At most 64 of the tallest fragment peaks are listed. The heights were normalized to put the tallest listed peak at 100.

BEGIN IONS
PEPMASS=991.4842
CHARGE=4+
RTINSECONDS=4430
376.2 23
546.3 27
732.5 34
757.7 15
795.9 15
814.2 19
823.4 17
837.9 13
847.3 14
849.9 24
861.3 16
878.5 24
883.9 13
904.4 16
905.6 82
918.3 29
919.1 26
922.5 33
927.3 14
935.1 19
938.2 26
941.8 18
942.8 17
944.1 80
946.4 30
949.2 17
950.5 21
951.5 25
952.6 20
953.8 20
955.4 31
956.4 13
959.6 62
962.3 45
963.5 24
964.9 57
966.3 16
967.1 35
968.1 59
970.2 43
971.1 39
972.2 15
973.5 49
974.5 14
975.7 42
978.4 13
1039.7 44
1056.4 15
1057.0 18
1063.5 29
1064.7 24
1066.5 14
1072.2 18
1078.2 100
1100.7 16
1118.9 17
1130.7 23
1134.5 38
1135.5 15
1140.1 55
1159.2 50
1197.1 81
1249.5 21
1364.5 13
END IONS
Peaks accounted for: 376.2 [y1]; 546.3 [y3]; 732.5 [y4]; 962.3 [y6]; 1063.5 [y7]; 1134.5 [y8]; 1249.5 [y9]; 1364.5 [y10]; 955.4 [y22+++]; 849.9 [b13++]; 975.7 [b15++]; 795.9 [b18+++]; 905.6 [b21+++]; 1039.7 [b25+++]; 1140.1 [b27+++]; 1159.2 [b28+++]; 1135.5 [y8 M+1]
Likeliest peptide: [TMT6plex]-NLSQILSDREEIAHNM[Oxidation]QC[Carbamidomethyl]TLDDATDDWGIK[TMT6plex], 99%
PTMs: a TMT 6/10/11-plex tag on the N-terminus, oxidation on M16, carbamidomethylation on C18 and a TMT 6/10/11-plex tag on K30 | Theoretical neutral mass: 3961.9192 Da | Mass error: -2.9 ppm | Matched intensity: 31%

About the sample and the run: The sample derives from Sus scrofa domesticus. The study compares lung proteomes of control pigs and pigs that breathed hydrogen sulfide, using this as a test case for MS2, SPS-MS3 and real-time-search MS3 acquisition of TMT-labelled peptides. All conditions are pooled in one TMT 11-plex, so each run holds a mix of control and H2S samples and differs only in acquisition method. Conditions of this sample: material: lung tissue; tmt mix: control and hydrogen sulfide inhalation lung samples; fraction: fraction 4. The proteins underwent trypsin digestion. Tandem mass spectra were obtained on Orbitrap Fusion Lumos by means of CID fragmentation. Fragment tolerance: 0.5 m/z.